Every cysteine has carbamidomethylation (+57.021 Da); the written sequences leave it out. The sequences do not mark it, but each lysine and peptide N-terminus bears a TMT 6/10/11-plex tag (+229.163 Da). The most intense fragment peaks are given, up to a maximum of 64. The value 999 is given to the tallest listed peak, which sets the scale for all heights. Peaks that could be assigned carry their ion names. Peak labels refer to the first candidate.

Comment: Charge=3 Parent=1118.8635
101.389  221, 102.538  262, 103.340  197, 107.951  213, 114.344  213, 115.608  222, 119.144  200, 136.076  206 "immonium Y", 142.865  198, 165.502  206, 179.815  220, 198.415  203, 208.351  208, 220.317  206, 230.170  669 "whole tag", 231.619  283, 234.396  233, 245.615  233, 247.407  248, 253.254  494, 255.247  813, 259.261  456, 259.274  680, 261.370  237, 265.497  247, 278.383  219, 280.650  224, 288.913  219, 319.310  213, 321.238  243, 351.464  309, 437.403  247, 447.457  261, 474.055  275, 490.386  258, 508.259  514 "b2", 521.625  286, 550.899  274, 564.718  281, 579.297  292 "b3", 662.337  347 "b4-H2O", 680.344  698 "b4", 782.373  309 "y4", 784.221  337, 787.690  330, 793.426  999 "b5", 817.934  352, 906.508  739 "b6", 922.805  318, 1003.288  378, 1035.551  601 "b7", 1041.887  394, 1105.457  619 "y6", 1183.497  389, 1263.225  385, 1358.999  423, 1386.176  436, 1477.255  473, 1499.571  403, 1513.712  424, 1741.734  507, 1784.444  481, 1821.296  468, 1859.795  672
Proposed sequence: YDATLIEINPM(ox)TEGATGQVYCMDCK
Certainty: 90%
Other possibilities: nothing close
Modified residues: oxidation on M11; Formula: C137[13C]8H230N32[15N]2O48S4; Error: -0.2 ppm; Intensity explained: 26%; Cleavages seen: 8 of 24; From protein: Succinate--CoA ligase [ADP-forming] subunit beta, mitochondrial (MGAL_10B061959, A0A8B6DVC9); Residues: 259-283; Species: Mytilus galloprovincialis; Measured neutral mass: 3353.569 Da; Order not shown by the fragments: Y1-D2, I8-V19, Y20-C21, M22-K25

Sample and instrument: Biological source: Mytilus galloprovincialis. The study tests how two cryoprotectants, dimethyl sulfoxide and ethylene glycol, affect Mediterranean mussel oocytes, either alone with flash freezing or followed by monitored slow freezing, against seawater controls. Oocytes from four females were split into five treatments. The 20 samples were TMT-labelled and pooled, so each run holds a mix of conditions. Conditions of this sample: material: oocytes; multiplexed conditions: seawater control, DMSO 1.5 M, ethylene glycol 1.5 M, each cryoprotectant with flash freezing or monitored slow freezing; fraction: 4. Protein cleavage by trypsin. Instrument: LTQ Orbitrap Elite.